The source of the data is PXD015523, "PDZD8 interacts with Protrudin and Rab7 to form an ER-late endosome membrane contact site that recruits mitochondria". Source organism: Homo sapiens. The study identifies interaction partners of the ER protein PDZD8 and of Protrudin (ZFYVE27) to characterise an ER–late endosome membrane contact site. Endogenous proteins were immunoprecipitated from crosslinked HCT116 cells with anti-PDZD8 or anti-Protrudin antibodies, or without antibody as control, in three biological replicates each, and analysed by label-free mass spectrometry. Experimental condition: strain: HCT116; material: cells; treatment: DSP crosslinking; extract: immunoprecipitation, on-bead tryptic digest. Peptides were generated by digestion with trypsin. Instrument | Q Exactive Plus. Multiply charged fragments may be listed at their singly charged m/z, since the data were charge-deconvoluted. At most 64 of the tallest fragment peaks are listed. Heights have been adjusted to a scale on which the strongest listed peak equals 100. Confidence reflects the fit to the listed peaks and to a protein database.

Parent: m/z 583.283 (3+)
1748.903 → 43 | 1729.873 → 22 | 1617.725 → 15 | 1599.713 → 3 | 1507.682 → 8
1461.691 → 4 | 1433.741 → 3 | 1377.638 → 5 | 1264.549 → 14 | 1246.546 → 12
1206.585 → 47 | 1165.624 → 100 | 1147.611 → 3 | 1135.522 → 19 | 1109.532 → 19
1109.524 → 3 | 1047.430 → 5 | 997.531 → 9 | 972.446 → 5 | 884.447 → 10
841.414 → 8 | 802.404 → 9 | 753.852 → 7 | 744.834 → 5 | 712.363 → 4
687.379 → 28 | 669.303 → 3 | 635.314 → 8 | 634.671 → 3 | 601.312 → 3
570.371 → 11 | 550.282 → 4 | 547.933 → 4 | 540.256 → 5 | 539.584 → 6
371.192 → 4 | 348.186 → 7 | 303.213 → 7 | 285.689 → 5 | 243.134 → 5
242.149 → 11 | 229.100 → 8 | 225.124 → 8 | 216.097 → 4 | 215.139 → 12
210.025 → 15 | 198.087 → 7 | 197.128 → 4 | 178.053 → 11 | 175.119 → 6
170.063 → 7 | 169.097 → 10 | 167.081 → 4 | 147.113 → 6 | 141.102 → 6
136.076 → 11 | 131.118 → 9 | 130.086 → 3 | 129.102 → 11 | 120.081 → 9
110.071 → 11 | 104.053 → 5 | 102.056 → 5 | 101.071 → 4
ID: IQEIEYMENHINSK (confident, 99%)
Mods: none | Calculated monoisotopic mass: 1746.8247 Da | Organism: Homo sapiens | Order not fixed by the main ion series: I1-Q2, N9-I11, N12-S13
Peak annotations: 101.071 = Imm-Q, 102.056 = Imm-E, 104.053 = Imm-M, 110.071 = Imm-H, 129.102 = y(1)-H2O, 130.086 = y(1)-NH3, 136.076 = Imm-Y, 147.113 = y(1), 225.124 = b(2)-NH3, 242.149 = b(2), 348.186 = y(3), 371.192 = b(3), 712.363 = y(6), 744.834 = y(12)-H2O^2+, 753.852 = y(12)^2+, 841.414 = y(7), 972.446 = y(8), 1135.522 = y(9), 1246.546 = y(10)-H2O, 1264.549 = y(10), 1377.638 = y(11), 1617.725 = y(13)-NH3